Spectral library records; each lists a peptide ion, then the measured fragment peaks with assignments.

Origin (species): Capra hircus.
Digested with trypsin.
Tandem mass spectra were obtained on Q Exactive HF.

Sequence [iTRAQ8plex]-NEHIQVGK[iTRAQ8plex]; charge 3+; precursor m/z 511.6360
101.071; 48 [imm. Q]
102.055; 30 [imm. E]
110.071; 999 [imm. H]
131.118; 31
139.087; 34
141.091; 45
145.101; 54
147.109; 79
153.108; 57
159.104; 49
163.112; 39
183.113; 39
201.183; 160
203.183; 98
205.190; 71
219.193; 109
221.194; 76
223.200; 41
242.150; 33 [internal-IQ]
305.210; 44 [intact tag]
320.177; 57
320.670; 53
329.183; 274
343.180; 465 [b3++]
399.722; 59 [b4++]
408.238; 31
419.251; 246 [b1]
451.312; 69 [y1]
463.753; 58 [b5++]
477.256; 32
508.336; 180 [y2]
520.299; 160 [a2]
547.290; 39
548.294; 583 [b2]
607.404; 99 [y3]
657.358; 105 [a3]
685.353; 258 [b3]
718.438; 62 [y4-NH3]
735.463; 36 [y4]
798.431; 39 [b4]
Est. probability: 0.99